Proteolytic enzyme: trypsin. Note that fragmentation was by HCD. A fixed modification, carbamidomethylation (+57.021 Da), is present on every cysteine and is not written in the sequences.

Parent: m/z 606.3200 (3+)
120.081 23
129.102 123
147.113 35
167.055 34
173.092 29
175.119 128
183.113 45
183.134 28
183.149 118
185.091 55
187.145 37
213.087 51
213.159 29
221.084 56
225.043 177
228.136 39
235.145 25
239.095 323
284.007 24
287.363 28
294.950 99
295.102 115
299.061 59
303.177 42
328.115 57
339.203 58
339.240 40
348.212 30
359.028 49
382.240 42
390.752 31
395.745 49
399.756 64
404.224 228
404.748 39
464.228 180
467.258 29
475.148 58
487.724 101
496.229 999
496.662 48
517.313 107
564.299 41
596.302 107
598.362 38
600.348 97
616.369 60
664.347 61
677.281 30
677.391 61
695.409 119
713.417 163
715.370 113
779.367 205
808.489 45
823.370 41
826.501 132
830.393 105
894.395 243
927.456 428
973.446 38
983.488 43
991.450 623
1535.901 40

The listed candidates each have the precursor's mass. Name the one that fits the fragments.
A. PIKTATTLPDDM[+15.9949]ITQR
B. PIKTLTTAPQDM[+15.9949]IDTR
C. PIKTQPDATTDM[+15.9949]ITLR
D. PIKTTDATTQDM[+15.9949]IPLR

A fits best.

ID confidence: firm, 99%
Marked peaks: 496.23 (y(8)^2); 991.45 (y(8)); 927.46 (y(8)-CH4SO); 894.40 (y(7)); 404.22 (y(3)); 779.37 (y(6)); 464.23 (y(8)-CH4SO^2); 713.42 (b(7)); 826.50 (b(8)); 175.12 (y(1)); 695.41 (b(7)-H2O); 183.15 (a(2)); 715.37 (y(6)-CH4SO); 517.31 (y(4)); 600.35 (y(5)-CH4SO); 664.35 (y(5)); 475.15 (int PDDM[+15.9949]); 328.12 (int PDD); 185.09 (int PD-CO); 213.09 (int PD); 808.49 (b(8)-H2O); 303.18 (y(2)); 339.24 (b(3)); 404.75 (b(8)-H2O^2); 973.45 (y(8)-H2O); 348.21 (b(7)-H2O^2); 173.09 (int TA)